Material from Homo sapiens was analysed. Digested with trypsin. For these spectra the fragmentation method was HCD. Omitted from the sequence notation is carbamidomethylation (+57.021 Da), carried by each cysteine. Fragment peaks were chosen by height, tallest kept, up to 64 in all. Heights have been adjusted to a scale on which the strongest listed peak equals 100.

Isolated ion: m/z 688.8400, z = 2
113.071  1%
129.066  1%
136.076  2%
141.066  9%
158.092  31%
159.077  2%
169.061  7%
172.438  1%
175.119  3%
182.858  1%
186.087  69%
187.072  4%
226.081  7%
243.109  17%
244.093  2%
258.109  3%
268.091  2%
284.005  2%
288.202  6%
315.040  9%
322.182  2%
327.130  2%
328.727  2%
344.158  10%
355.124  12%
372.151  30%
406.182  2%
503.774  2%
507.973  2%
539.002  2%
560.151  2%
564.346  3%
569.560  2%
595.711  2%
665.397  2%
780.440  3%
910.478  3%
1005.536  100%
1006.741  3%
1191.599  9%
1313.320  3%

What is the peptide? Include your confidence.
NAGEPENTYILR
Confidence: probable

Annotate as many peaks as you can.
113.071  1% [?]
129.066  1% [internal AG]
136.076  2% [Y immonium]
141.066  9% [?]
158.092  31% [a(2)]
159.077  2% [internal GE-CO]
169.061  7% [b(2)-NH3]
172.438  1% [?]
175.119  3% [y(1)]
182.858  1% [?]
186.087  69% [b(2)]
187.072  4% [internal GE]
226.081  7% [b(3)-NH3]
243.109  17% [b(3)]
244.093  2% [internal EN]
258.109  3% [internal AGE]
268.091  2% [?]
284.005  2% [?]
288.202  6% [y(2)]
315.040  9% [?]
322.182  2% [?]
327.130  2% [?]
328.727  2% [?]
344.158  10% [a(4)]
355.124  12% [b(4)-NH3]
372.151  30% [b(4)]
406.182  2% [?]
503.774  2% [?]
507.973  2% [?]
539.002  2% [?]
560.151  2% [?]
564.346  3% [y(4)]
569.560  2% [?]
595.711  2% [?]
665.397  2% [y(5)]
780.440  3% [?]
910.478  3% [?]
1005.536  100% [y(8)]
1006.741  3% [?]
1191.599  9% [y(10)]
1313.320  3% [?]

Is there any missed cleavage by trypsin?
None present.

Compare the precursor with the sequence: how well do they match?
The error is -5.6 ppm relative to the theoretical m/z of 688.8439.

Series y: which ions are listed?
y1, y2, y4, y5, y8 and y10.